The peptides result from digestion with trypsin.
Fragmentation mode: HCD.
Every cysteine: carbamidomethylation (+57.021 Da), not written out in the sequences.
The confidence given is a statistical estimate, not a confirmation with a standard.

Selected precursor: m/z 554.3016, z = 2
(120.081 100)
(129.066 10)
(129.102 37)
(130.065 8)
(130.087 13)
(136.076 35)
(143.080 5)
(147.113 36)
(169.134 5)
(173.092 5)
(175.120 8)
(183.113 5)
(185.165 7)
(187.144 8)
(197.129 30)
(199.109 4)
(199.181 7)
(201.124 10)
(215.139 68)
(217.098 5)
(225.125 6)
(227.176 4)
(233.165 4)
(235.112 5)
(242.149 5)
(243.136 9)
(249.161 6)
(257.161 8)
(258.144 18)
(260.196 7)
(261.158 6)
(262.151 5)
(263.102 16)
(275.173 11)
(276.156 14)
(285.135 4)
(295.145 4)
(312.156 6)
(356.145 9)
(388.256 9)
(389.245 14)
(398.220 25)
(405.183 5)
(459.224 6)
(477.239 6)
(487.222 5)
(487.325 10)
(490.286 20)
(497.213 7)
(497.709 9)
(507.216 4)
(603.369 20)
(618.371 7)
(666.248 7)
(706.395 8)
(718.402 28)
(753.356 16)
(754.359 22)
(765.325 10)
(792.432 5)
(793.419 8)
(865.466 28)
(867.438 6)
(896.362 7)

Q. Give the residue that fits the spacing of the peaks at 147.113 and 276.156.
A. For a gap of 129.043, the match is glutamate (E), with residue mass 129.043.

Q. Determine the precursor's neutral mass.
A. That works out to 1106.589 Da: (m/z − 1.00728) × 2.

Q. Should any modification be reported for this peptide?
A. No, none.

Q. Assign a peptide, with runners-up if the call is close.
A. EIFDITIEK
Estimated confidence: 99%
Other possibilities: n/a

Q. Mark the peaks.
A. {"147.113": "y1", "276.156": "y2", "389.245": "y3", "490.286": "y4", "603.369": "y5", "718.402": "y6", "865.466": "y7", "243.136": "b2", "129.102": "y1-H2O", "130.087": "y1-NH3", "258.144": "y2-H2O", "225.125": "b2-H2O", "487.222": "b4-H2O", "215.139": "a2", "263.102": "FD internal", "477.239": "FDIT internal", "120.081": "imm. F"}
Probably co-isolated: LFHPEEISSMVLQK, charge 3, m/z 553.29; its peaks: y2 275.173, y3 388.256, b3 398.220, y4 487.325, b6 753.356, y7 792.432